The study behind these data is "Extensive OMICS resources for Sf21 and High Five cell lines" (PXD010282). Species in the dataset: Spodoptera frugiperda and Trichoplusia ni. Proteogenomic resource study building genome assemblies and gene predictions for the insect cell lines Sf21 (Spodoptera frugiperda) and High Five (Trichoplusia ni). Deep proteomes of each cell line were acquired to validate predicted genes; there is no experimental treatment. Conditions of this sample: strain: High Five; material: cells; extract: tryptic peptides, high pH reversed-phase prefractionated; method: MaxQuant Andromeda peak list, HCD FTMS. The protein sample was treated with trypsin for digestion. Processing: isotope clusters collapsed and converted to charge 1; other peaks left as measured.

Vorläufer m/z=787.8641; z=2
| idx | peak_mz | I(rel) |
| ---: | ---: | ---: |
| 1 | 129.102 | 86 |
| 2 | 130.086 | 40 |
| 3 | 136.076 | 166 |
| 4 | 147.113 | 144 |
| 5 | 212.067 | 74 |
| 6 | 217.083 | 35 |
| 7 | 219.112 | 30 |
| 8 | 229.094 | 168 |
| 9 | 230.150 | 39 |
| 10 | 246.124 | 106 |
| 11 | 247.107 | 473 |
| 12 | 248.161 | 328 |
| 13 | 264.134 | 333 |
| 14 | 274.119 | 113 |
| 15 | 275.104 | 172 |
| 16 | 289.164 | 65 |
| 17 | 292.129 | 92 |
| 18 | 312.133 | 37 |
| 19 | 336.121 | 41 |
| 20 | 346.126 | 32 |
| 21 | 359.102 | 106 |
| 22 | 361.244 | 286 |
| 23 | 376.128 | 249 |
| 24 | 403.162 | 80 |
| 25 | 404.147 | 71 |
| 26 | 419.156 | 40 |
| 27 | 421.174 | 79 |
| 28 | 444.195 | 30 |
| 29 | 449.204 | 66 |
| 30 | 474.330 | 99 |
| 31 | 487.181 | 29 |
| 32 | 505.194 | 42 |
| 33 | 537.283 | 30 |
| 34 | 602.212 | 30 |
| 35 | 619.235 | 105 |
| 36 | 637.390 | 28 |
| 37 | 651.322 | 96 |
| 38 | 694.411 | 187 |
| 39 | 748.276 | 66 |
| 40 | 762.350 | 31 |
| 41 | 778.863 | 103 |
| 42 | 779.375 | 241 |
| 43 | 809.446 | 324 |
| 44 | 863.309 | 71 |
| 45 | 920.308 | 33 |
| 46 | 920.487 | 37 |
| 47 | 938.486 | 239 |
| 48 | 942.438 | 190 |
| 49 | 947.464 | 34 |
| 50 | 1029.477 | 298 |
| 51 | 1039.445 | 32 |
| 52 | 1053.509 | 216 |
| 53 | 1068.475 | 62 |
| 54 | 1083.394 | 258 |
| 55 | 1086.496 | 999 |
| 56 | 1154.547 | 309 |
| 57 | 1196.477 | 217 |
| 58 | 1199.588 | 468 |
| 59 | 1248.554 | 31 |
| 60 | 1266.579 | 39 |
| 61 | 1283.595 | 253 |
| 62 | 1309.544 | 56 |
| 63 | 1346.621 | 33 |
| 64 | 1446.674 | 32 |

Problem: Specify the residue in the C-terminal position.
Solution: Lysine, written K.

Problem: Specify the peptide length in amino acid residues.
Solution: 13 residues.

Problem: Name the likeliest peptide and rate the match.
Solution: {"QYETDEN[Deamidated]GYIITK": 0.99}

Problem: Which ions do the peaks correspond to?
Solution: {"y1-H2O+": 129.102, "y1-NH3+": 130.086, "immonium Y": 136.076, "y1+": 147.113, "TD internal": 217.083, "y2-H2O+": 230.150, "y2+": 248.161, "a2+": 264.134, "b2-H2O+": 274.119, "b2-NH3+": 275.104, "b2+": 292.129, "N[Deamidated]GY internal": 336.121, "ETD internal": 346.126, "y3+": 361.244, "b3-H2O+": 403.162, "b3-NH3+": 404.147, "b3+": 421.174, "N[Deamidated]GYI internal": 449.204, "y4+": 474.330, "b4-NH3+": 505.194, "b5-H2O+": 619.235, "y5+": 637.390, "y6+": 694.411, "b6-H2O+": 748.276, "parent-H2O++": 778.863, "y7+": 809.446, "b7-H2O+": 863.309, "y8-H2O+": 920.487, "y8+": 938.486, "y9+": 1053.509, "b9-H2O+": 1083.394, "y10+": 1154.547, "b10-H2O+": 1196.477, "y11-NH3+": 1266.579, "y11+": 1283.595, "b11-H2O+": 1309.544, "y12+": 1446.674}